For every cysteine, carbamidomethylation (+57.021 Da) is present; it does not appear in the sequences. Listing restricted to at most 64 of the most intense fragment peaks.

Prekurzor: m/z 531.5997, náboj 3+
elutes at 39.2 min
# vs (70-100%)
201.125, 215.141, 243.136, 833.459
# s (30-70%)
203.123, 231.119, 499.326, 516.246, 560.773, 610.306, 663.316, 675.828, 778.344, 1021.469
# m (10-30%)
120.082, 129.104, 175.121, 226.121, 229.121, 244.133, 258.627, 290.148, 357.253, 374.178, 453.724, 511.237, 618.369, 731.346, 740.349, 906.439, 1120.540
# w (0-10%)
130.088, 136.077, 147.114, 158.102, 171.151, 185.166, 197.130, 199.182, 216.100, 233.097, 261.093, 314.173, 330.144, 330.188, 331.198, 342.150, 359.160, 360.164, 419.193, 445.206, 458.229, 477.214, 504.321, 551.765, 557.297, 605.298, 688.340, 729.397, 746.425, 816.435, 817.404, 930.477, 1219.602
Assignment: [Carbamyl]-KAMVVDKDFPEDR
Conf.: 95%
Could also be: none found
PTMs: carbamylation on the N-terminus
Mass error: +6.8 ppm
Explained intensity: 50%
Measured neutral mass: 1591.777 Da
Ions assigned:
120.08 → F immonium
175.12 → y1
203.12 → internal MV-CO
226.12 → b2-NH3
231.12 → internal MV
244.13 → internal DK
258.63 → y4++
290.15 → y2
314.17 → internal VVD
330.19 → internal MVV
359.16 → internal DKD
374.18 → internal FPE
419.19 → y3
445.21 → y7-NH3++
453.72 → y7++
458.23 → internal VDKD
511.24 → y8++
516.25 → y4
551.77 → y9-H2O++
560.77 → y9++
610.31 → y10++
663.32 → y5
675.83 → y11++
778.34 → y6
906.44 → y7
930.48 → b8
1021.47 → y8
1120.54 → y9
1219.60 → y10

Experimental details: The material is from Homo sapiens. Fragmented by HCD.